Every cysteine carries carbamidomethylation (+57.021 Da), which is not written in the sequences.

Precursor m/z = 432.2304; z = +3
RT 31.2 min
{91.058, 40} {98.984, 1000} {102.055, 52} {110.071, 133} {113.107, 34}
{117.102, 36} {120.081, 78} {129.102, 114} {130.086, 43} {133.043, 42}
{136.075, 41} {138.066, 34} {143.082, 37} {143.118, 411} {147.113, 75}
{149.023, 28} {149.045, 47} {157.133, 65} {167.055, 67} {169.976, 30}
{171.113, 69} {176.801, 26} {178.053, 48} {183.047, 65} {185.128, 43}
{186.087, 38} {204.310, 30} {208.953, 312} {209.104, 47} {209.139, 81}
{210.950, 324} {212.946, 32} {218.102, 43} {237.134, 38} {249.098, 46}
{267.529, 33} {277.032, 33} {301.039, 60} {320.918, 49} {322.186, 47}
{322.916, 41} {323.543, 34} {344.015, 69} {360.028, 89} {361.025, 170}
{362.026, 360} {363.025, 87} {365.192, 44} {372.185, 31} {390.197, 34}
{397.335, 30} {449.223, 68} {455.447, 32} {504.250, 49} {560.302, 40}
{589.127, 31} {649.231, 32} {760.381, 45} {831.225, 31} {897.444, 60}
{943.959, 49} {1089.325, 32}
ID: GLVQHAEAVNEK [very strong]
Modified residues: none
Formula: C55H91N17O19
Calculated mass: 1293.6677 Da
Mass error: +1.3 ppm
Share of listed intensity explained: 23%
Bonds covered: 6 of 11
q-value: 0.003
Stretches of unproven order: G1-L2, V3-Q4, A6-E7, A8-V9, N10-E11
Annotation:
ion	m/z
y1	147.113
y3	390.197
y5	560.302
y7	760.381
y8	897.444
y8++	449.223
b2	171.113
y1-H2O	129.102
y1-NH3	130.086
y3-H2O	372.185
y9-H2O++	504.250
a2	143.118
imm E	102.055
imm H	110.071

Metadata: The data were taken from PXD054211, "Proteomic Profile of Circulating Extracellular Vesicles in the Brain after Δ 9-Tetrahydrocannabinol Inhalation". The biological source of the sample is Rattus norvegicus. Experimental condition: strain: Wistar; material: cerebrospinal fluid extracellular vesicles; extract: size-exclusion EV isolation, RIPA lysis, tryptic digest. The protease here was trypsin. Acquired on Q Exactive HF-X.